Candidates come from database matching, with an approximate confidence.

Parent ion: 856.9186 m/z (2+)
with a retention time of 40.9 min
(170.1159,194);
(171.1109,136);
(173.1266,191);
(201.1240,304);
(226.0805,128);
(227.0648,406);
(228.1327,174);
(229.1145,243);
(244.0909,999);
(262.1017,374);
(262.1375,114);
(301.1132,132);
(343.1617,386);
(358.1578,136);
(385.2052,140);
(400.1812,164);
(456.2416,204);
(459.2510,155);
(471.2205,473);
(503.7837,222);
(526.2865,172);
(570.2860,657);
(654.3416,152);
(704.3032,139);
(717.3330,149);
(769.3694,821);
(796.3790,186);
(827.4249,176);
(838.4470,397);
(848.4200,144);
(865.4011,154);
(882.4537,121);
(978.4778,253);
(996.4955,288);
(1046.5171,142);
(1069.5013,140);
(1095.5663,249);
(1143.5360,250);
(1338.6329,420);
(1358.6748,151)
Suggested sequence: VAVDGQPESIVQDIEN (prob. 99%)
Modifications: none | Monoisotopic mass: 1711.8265 Da | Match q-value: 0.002 | Neutral mass: 1711.823 Da | Peptide ends: one end was not made by the enzyme | Order not fixed by the main ion series: V1-A2, V3-D4, G5-Q6, S9-I10, Q12-D13, E15-N16
Fragment ions: 262.1017: y(2); 717.3330: y(6); 1046.5171: y(9); 1143.5360: y(10); 171.1109: b(2); 385.2052: b(4); 570.2860: b(6); 796.3790: b(8); 996.4955: b(10); 1095.5663: b(11); 1338.6329: b(13); 244.0909: y(2)-H2O; 358.1578: y(3)-NH3; 865.4011: b(9)-H2O; 978.4778: b(10)-H2O; 848.4200: precursor-NH3^2; 173.1266: internal-SI-CO; 201.1240: internal-SI; 228.1327: internal-VQ; 229.1145: internal-DI; 301.1132: internal-DGQ; 343.1617: internal-VQD; 400.1812: internal-VDGQ; 456.2416: internal-IVQD; 526.2865: internal-PESIV; 654.3416: internal-PESIVQ

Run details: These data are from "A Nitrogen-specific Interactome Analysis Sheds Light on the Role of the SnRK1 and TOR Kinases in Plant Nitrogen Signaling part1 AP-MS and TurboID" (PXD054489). Biological source: Arabidopsis thaliana. The sample: strain: PSB-D cell culture; material: cell suspension culture cells. Digestion enzyme: trypsin. Instrument of acquisition: Q Exactive.